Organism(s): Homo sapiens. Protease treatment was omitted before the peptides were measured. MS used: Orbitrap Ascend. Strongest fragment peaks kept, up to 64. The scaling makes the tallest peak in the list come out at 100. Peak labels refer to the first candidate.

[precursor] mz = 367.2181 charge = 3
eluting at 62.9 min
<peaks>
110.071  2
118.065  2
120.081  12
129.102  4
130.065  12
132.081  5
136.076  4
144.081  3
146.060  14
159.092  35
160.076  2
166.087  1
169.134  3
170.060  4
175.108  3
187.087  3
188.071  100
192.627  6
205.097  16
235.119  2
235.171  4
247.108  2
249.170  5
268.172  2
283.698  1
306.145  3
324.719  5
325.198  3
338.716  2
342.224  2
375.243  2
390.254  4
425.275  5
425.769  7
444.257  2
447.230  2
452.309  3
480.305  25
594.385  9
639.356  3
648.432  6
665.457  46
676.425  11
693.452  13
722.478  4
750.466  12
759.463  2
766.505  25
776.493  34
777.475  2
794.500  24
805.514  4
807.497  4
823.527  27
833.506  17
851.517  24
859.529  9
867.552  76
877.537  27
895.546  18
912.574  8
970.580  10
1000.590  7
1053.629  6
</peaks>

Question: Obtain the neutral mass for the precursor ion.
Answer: 1098.632 Da, from (m/z − 1.00728) × 3.

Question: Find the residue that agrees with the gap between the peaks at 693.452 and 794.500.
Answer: Taking the difference yields 101.048, in agreement with threonine (T), residue mass 101.048.

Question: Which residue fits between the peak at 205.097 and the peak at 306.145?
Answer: The step is 101.048; threonine (T) has residue mass 101.048 and matches it.

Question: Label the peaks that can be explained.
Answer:
205.097 → y1 +W
306.145 → y2 +T
192.627 → b3²⁺ +RAR
249.170 → b4²⁺ +L
594.385 → b5 +P
693.452 → b6 +V
794.500 → b7 +T
895.546 → b8 +T
187.087 → y1-H2O
480.305 → b4-NH3
676.425 → b6-NH3
338.716 → b6-NH3²⁺
776.493 → b7-H2O
777.475 → b7-NH3
877.537 → b8-H2O
665.457 → a6
766.505 → a7
867.552 → a8
159.092 → imm. W

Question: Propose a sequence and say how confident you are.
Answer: RARLPVTTW
Chance of being right: 0.99

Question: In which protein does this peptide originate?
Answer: Apolipoprotein L3 (APOL3, O95236), residues 304 to 312.